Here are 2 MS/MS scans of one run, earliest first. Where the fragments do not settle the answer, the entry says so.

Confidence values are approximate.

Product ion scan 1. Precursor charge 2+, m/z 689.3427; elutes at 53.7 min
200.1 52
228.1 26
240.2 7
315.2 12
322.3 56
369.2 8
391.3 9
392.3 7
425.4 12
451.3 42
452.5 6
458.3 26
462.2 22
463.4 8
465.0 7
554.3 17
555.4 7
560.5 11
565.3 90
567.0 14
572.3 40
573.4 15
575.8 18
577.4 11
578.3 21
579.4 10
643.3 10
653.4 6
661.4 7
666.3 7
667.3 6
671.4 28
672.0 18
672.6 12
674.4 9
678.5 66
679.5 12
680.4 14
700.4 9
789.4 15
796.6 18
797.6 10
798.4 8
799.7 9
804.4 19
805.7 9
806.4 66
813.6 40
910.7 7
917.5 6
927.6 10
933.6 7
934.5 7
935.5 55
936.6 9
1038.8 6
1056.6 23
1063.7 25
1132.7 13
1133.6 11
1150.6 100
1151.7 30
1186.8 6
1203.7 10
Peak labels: 200.1 [a_2]; 228.1 [b_2]; 315.2 [b_3]; 322.3 [y_2]; 425.4 [b_4-H2O]; 451.3 [y_3]; 554.3 [b_5-H2O]; 565.3 [y_4]; 572.3 [b_5]; 573.4 [b_5+i]; 575.8 [y_9^2]; 661.4 [y_5-NH3]; 678.5 [y_5]; 679.5 [y_5+i]; 680.4 [precursor-H2O^2]; 700.4 [b_6]; 806.4 [y_6]; 813.6 [b_7]; 917.5 [y_7-H2O]; 927.6 [b_8]; 935.5 [y_7]; 936.6 [y_7+i]; 1056.6 [b_9]; 1063.7 [y_8]; 1132.7 [y_9-H2O]; 1150.6 [y_9]; 1151.7 [y_9+i]; 1203.7 [b_10]
Best hit: (+57.02)-GLSQEQLNEFR, 0.65

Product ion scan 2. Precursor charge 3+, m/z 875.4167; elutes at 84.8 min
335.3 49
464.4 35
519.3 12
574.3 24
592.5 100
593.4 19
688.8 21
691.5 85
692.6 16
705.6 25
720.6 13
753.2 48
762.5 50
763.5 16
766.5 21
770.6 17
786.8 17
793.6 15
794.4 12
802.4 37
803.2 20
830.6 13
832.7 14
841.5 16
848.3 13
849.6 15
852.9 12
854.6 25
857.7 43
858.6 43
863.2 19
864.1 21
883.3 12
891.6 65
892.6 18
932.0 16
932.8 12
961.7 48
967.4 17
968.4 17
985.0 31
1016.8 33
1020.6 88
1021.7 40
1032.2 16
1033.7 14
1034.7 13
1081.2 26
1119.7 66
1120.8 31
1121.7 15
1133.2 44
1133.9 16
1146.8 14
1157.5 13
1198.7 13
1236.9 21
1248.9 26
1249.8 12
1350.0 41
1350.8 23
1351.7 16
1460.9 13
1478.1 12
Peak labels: 335.3 [y_2]; 464.4 [y_3]; 519.3 [b_4]; 592.5 [y_4]; 593.4 [y_4+i]; 691.5 [y_5]; 692.6 [y_5+i]; 705.6 [b_6]; 762.5 [y_6]; 763.5 [y_6+i]; 891.6 [y_7]; 892.6 [y_7+i]; 932.0 [b_16^2]; 1020.6 [y_8]; 1021.7 [y_8+i]; 1081.2 [b_19^2]; 1119.7 [y_9]; 1120.8 [y_9+i]; 1248.9 [y_21^2]; 1350.0 [y_11]
Best hit: KKM(+15.99)DADLSQ(+0.98)LQTEVEEAVQEC(+57.02)R, 0.45; alternatively KKM(+15.99)DADLSQLQTEVEEAVQEC(+57.02)R isolated at M+1, 0.20; alternatively KKM(+15.99)DADLSQLQ(+0.98)TEVEEAVQEC(+57.02)R, 0.20

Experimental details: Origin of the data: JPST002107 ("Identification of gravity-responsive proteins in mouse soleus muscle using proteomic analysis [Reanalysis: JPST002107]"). The sample under study is from Mus musculus. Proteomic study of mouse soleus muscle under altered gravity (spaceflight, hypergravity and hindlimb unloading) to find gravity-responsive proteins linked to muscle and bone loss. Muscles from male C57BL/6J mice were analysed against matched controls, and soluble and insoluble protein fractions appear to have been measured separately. The protein sample was treated with trypsin for digestion. Which instrument and fragmentation? LTQ Orbitrap Elite and CID. MS2 resolution: low (0.5 m/z tolerance).